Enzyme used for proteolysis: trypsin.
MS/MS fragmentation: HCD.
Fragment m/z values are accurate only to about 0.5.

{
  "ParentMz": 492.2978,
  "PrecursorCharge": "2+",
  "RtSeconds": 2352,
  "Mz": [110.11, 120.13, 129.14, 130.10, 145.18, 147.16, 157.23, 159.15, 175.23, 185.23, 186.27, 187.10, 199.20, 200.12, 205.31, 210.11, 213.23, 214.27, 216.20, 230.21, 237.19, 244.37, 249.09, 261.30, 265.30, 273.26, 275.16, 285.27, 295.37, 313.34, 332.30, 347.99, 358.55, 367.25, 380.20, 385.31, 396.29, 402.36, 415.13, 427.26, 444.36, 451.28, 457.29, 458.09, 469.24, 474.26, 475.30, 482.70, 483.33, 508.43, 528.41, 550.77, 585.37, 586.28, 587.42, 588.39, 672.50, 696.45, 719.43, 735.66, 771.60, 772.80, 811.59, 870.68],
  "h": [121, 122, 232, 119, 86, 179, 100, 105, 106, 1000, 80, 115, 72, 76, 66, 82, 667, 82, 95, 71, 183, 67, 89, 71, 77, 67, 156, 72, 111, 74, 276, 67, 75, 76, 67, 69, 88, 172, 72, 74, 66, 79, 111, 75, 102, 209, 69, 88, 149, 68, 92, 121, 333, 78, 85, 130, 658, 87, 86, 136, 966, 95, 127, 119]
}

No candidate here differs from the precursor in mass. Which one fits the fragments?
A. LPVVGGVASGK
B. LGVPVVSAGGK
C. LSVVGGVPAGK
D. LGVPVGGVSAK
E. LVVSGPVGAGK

Which one? E, LVVSGPVGAGK.

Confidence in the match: near certain
Annotation: {"a2": 185.23, "y9": 771.60, "b2": 213.23, "y8": 672.50, "y7": 585.37, "y4": 332.30, "y1-18": 129.14, "y1": 147.16, "y3": 275.16, "parent-18(2+)": 483.33, "y10": 870.68, "y5(2+)": 216.20, "y6": 528.41, "y7 13C": 586.28}